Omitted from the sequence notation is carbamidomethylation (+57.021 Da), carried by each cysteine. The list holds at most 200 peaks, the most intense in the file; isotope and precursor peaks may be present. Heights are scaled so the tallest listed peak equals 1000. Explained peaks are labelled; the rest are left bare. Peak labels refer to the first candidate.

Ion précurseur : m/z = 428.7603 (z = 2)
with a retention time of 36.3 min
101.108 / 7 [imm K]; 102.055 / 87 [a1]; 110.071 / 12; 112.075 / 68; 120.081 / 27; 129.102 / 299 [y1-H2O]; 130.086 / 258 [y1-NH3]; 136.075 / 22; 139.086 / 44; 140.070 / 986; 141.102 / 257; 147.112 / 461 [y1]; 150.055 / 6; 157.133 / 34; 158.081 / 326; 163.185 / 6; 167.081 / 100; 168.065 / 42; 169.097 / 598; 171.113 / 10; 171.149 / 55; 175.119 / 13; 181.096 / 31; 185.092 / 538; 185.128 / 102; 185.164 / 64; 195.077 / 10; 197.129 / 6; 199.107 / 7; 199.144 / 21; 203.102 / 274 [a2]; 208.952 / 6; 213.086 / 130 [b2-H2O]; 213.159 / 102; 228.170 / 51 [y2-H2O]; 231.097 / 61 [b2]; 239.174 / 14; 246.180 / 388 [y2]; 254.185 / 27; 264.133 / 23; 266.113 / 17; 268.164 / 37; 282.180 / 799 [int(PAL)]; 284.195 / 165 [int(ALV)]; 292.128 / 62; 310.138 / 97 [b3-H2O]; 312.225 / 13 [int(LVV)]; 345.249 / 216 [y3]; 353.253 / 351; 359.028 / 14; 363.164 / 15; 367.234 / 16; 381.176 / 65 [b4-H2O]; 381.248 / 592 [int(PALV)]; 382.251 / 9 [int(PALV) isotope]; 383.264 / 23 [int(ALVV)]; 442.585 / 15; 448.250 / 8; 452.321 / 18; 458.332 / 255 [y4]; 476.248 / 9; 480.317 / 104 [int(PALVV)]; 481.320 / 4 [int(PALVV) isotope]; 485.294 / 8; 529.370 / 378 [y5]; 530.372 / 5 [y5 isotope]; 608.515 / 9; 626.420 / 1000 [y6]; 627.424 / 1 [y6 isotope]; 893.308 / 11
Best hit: ETPALVVK
Confidence: 99%
Chemical formula: C39H69N9O12
Mass error: -0.6 ppm
Share of listed intensity explained: 58%
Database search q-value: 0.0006
Observed mass: 855.506 Da

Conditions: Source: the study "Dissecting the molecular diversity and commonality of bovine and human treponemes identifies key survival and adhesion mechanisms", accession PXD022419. Sample conditions: material: cell pellet. Digestion was done with trypsin. Acquisition was done on Q Exactive.